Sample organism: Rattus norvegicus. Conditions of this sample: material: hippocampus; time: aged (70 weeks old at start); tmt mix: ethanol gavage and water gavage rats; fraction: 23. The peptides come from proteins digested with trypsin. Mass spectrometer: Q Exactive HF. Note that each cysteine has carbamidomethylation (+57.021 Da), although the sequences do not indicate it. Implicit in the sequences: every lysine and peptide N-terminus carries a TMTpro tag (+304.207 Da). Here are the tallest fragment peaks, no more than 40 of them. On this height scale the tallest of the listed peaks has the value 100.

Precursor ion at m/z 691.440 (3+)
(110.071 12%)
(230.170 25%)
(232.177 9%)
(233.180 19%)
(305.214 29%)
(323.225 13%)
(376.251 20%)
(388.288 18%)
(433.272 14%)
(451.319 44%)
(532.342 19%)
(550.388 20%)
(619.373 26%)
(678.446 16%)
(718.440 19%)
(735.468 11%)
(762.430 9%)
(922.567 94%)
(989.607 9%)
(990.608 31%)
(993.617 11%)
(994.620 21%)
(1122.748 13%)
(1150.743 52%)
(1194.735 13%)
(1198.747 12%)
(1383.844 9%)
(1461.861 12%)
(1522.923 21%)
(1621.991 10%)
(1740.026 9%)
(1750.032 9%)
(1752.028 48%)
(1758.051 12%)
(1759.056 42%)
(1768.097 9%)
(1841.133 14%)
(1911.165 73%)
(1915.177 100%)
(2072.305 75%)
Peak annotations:
ion	m/z
y1 +K	451.319
y2 +V	550.388
y3 +Q	678.446
y5 +PF	922.567
b1 +A	376.251
b2 +G	433.272
b3 +V	532.342
b4 +S	619.373
b5 +V	718.440
b6 +K	1150.743
b9 +PFQ	1522.923
b10 +V	1621.991
a6	1122.748
prec	2072.305
tag ion	305.214
Top hit: AGVSVKPFQVK
How sure: 99%
Other contenders: none
Elemental formula: C78[13C]21H165N17[15N]6O23 | Matched intensity: 46% | Neutral mass: 2071.298 Da